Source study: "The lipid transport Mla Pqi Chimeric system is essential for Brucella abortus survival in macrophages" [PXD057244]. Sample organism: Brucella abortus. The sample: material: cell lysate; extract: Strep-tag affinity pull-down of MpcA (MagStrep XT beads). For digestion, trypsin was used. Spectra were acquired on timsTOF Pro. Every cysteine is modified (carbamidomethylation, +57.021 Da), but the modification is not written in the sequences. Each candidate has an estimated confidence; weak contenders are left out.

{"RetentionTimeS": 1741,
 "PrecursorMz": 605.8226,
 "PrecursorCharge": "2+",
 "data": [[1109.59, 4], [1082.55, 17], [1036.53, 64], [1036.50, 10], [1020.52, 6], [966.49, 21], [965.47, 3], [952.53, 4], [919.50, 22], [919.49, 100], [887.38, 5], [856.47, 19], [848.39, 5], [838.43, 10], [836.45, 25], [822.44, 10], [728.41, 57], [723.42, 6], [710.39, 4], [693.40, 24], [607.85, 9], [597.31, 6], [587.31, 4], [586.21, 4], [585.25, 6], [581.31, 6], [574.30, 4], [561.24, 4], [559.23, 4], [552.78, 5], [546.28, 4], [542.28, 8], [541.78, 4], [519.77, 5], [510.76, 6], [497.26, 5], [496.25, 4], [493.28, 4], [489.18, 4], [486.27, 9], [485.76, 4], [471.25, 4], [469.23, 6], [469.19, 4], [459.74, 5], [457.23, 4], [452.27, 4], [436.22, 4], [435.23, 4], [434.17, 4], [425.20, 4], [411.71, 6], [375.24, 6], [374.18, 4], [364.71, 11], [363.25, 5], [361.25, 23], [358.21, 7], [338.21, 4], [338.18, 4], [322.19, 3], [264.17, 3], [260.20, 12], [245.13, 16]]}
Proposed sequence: KYPELEIYR [very likely]
Modified residues: none | Calculated monoisotopic mass: 1209.6394 Da | Share of listed intensity explained: 36% | Cleavages seen: 6 of 8 | Source protein: Glutathione reductase (gor, Q57DB7) | Residues: 364-372 | Taxon: Brucella abortus
Explained peaks: 919.49 -> y7+; 1036.53 -> b8+; 693.40 -> y5+; 1082.55 -> y8+; 822.44 -> y6+; 469.23 -> int(PELE); 597.31 -> precursor-NH3++; 411.71 -> y6++; 541.78 -> y8++; 338.18 -> y2+; 264.17 -> a2+